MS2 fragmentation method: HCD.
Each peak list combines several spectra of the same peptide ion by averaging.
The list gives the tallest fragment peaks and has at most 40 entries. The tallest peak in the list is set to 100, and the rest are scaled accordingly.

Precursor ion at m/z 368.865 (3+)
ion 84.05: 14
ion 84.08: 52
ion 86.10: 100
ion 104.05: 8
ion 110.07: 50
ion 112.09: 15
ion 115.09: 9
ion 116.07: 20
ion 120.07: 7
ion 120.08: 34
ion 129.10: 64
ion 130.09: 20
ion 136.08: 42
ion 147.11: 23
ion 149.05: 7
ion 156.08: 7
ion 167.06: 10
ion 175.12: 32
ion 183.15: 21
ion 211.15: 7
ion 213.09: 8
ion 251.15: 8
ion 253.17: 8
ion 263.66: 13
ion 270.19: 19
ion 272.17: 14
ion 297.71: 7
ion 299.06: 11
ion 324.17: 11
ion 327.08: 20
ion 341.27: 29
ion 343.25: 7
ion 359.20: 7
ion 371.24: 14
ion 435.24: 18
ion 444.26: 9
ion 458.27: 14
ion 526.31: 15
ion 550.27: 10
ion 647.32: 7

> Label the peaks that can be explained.
86.10 imm. L/I | 112.09 imm. R-17 | 136.08 imm. Y | 175.12 y1 | 272.17 y2 | 324.17 y5(2+) | 343.25 a3 | 371.24 b3 | 435.24 y3 | 458.27 b4 | 550.27 y4 | 647.32 y5

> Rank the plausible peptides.
RTLSPDYPR
Certainty: very high

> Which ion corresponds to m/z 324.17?
m/z 324.17 is identified as y5(2+), representing the last 5 residues (PDYPR), charge 2+.